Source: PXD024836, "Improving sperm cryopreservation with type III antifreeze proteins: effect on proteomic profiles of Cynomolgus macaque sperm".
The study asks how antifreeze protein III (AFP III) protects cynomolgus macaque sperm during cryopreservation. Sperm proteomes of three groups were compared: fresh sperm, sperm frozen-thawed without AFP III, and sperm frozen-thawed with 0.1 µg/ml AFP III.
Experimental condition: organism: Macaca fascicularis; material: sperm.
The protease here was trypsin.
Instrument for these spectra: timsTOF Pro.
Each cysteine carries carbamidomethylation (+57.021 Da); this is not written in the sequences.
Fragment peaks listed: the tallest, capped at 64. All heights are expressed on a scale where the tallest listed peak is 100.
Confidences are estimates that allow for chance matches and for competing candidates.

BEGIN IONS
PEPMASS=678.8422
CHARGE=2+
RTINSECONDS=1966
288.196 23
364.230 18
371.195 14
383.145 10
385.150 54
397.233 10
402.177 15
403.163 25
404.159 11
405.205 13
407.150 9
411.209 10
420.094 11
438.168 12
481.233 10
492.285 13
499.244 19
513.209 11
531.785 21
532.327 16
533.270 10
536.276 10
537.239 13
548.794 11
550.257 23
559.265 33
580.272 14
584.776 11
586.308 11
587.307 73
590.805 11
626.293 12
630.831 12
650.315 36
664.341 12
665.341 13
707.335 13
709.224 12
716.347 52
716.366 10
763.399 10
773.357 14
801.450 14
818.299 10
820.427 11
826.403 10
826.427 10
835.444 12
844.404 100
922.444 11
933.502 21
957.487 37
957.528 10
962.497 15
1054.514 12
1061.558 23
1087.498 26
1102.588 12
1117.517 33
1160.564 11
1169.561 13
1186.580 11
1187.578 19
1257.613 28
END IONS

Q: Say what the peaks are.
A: y3-NH3 (407.150); b5-H2O (481.233); b5 (499.244); y10-H2O 2+ (584.776); b7 (707.335); b8 (820.427); b9 (933.502); b10 (1061.558); y9 (1087.498); y10-NH3 (1169.561); y10 (1186.580); y11 (1257.613)

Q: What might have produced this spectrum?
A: VAVNDAHLLQYN - 0.99